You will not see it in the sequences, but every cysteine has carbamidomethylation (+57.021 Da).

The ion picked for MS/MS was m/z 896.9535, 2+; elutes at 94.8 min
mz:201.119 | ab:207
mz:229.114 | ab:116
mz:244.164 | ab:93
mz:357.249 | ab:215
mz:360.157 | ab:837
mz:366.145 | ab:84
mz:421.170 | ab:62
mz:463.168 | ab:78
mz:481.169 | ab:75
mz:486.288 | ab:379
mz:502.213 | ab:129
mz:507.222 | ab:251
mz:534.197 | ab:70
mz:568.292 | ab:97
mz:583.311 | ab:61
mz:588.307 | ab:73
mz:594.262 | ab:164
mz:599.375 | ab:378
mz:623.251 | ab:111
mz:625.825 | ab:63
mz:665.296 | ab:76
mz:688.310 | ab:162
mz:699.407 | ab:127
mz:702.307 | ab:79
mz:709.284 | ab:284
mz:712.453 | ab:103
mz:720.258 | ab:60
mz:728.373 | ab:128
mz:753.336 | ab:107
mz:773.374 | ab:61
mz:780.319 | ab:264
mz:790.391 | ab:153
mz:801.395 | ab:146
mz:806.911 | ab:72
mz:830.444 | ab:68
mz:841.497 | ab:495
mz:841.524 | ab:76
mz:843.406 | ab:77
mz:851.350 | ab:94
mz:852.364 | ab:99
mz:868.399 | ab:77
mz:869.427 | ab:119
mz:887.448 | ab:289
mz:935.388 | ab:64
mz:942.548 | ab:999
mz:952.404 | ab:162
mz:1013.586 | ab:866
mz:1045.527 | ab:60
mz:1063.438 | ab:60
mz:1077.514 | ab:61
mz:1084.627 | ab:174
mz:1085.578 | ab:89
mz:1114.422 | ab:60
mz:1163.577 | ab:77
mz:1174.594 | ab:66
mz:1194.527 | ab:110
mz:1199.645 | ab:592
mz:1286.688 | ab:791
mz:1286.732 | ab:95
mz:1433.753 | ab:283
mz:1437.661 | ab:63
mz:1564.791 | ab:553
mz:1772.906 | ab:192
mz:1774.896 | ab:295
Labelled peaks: 229.114 -> b2, 244.164 -> y2, 357.249 -> y3, 360.157 -> b3, 366.145 -> int. MFS, 421.170 -> int. FSDA, 481.169 -> int. MFSD, 486.288 -> y4, 507.222 -> b4, 594.262 -> b5, 599.375 -> y5, 709.284 -> b6, 712.453 -> y6, 780.319 -> b7, 830.444 -> y15-H2O++, 841.497 -> y7, 851.350 -> b8, 942.548 -> y8, 952.404 -> b9, 1013.586 -> y9, 1063.438 -> b10-H2O, 1084.627 -> y10, 1194.527 -> b11, 1199.645 -> y11, 1286.688 -> y12, 1433.753 -> y13, 1564.791 -> y14
Proposed peptide: DLMFSDAATELIELPK
Assignment confidence: secure
Other contenders: -
Elemental formula: C80H129N17O27S | Monoisotopic mass: 1791.8965 Da | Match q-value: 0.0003 | Order not fixed by the main ion series: D1-L2, P15-K16

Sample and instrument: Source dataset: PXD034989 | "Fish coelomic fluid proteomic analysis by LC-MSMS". For digestion, trypsin was used. Mass spectrometer: timsTOF Pro.